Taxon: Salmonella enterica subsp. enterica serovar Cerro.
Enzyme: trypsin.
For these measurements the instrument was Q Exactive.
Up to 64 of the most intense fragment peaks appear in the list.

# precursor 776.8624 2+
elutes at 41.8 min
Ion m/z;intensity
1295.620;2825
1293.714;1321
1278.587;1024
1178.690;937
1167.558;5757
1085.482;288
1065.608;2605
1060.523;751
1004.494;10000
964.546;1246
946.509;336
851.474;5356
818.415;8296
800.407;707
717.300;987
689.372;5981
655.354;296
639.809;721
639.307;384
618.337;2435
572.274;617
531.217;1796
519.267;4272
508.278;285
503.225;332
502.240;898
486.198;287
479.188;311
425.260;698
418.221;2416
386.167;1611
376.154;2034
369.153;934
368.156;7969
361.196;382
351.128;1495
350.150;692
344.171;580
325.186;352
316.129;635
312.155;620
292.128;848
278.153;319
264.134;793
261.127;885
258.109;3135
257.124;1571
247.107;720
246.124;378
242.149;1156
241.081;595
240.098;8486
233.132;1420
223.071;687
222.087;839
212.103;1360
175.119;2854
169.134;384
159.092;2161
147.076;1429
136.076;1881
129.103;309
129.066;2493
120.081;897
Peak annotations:
- y1+, 175.119
- y2+, 361.196
- y3+, 418.221
- y4+, 519.267
- y5+, 618.337
- y6+, 689.372
- y7+, 818.415
- y8+, 1004.494
- y9+, 1167.558
- y10+, 1295.620
- b2+, 258.109
- b3+, 386.167
- y2-NH3+, 344.171
- y4-NH3+, 502.240
- y7-H2O+, 800.407
- y10-NH3+, 1278.587
- y10-H2O++, 639.307
- b2-H2O+, 240.098
- b2-NH3+, 241.081
- b3-H2O+, 368.156
- b4-H2O+, 531.217
- b5-H2O+, 717.300
- QQ internal, 257.124
- QY-CO internal, 264.134
- QY internal, 292.128
- WE internal, 316.129
- YW internal, 350.150
- YWE internal, 479.188
- Imm-Y, 136.076
- Imm-W, 159.092
Possible sequences:
1) EQQYWEAVTGWR 0.99
Modified residues: none
Monoisotopic mass: 1551.7106 Da
Error: -0.3 ppm
Backbone bonds with an ion: 10 of 11
Measured neutral mass: 1551.710 Da